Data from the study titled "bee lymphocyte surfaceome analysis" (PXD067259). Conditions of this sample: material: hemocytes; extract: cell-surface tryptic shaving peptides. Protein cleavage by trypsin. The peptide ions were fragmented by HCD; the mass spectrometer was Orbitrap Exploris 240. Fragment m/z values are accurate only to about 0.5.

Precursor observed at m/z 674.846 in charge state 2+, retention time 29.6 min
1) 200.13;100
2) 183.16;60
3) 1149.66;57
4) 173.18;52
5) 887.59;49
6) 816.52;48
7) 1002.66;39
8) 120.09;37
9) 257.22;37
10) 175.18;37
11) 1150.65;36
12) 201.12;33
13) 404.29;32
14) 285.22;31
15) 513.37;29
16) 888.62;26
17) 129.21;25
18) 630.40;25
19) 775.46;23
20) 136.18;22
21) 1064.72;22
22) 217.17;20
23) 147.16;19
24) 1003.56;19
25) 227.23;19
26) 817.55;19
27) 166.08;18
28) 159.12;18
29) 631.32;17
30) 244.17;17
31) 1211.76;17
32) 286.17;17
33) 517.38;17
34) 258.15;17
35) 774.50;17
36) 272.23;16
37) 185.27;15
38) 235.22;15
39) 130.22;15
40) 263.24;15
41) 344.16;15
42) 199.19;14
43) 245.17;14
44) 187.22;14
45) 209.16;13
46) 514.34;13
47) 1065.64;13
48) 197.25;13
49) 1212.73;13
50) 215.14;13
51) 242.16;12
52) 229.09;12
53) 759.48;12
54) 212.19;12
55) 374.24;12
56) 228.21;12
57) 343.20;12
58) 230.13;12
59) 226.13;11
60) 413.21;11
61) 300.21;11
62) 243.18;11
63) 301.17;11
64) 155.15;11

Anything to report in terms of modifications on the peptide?
No.

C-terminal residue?
R (arginine).

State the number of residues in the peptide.
Number of residues: 12.

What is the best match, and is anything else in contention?
AQFDAGELITQR - 99%

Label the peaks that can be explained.
mz,ion
200.13,b2
183.16,b2-NH3
1149.66,y10
887.59,y8
816.52,y7
1002.66,y9
120.09,immonium F
175.18,y1
1150.65,y10 isotope
404.29,y3
285.22,y2-H2O
888.62,y8 isotope
630.40,y5
1003.56,y9 isotope
817.55,y7 isotope
517.38,y4
759.48,y6

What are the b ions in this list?
b2.

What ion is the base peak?
mz=200.13; ion=b2; description=the first 2 residues (AQ), charge 1+